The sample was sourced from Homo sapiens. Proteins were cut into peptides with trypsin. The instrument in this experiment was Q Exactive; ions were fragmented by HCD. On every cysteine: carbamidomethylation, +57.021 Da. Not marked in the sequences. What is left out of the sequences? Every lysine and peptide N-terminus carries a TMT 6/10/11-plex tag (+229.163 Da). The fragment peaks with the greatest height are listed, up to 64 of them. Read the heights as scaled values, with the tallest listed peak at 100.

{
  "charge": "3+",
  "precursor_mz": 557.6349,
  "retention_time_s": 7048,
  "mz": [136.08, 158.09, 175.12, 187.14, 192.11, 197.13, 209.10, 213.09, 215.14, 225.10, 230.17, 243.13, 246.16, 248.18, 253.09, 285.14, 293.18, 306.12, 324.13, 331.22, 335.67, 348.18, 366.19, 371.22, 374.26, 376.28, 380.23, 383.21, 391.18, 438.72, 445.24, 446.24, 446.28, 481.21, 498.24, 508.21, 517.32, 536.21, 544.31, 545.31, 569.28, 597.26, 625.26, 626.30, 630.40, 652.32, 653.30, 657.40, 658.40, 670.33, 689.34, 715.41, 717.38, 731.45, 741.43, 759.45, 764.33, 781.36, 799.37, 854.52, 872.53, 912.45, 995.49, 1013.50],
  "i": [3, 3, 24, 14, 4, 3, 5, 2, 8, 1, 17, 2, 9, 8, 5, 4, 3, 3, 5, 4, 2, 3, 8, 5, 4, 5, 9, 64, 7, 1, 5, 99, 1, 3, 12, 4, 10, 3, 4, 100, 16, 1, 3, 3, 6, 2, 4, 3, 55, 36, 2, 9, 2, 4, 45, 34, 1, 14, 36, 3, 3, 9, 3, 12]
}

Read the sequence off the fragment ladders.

Precursor m/z 557.6349, charge 3+, neutral mass 1669.883 Da.

y ions in order from the C-terminus, measured from water plus a proton (19.018):
y1 175.12: +156.10 = R
y2 246.16: +71.04 = A
y3 383.21: +137.05 = H
y4 498.24: +115.03 = D
y5 569.28: +71.04 = A
y6 670.33: +101.05 = T
y7 799.37: +129.04 = E
y8 912.45: +113.08 = L/I
y9 1013.50: +101.05 = T
Taking the last y ion from MH+ leaves 657.39 = a gap (residues unknown)

b-ion ladder, read starting at the N-terminus, from a single proton (1.007):
b1 331.22: +330.21 = T with the terminal +229.16
b2 446.24: +115.02 = D
b3 545.31: +99.07 = V
b4 658.40: +113.09 = L/I
b5 759.45: +101.05 = T
b6 872.53: +113.08 = L/I

Record: peptide TDVITIETADHAR, matched; mass 1669.884 Da, calculated. Telling L from I takes more than these masses.

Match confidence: 0.99
Peaks accounted for: y1-NH3 (158.09), y1 (175.12), int IT-CO (187.14), y3 2+ (192.11), int IT-H2O (197.13), int HA (209.10), int IT (215.14), int DH-CO (225.10), cleaved tag (230.17), int IE (243.13), y2 (246.16), int DH (253.09), y5 2+ (285.14), int ADH (324.13), b1 (331.22), y6 2+ (335.67), y3-NH3 (366.19), y3 (383.21), y7-H2O 2+ (391.18), b2 (446.24), y4-NH3 (481.21), y4 (498.24), a3 (517.32), b3 (545.31), y5 (569.28), a4 (630.40), y6-H2O (652.32), y6-NH3 (653.30), b4 (658.40), y6 (670.33), a5 (731.45), b5-H2O (741.43), b5 (759.45), y7-H2O (781.36), y7 (799.37), b6-H2O (854.52), b6 (872.53), y8 (912.45), y9-H2O (995.49), y9 (1013.50)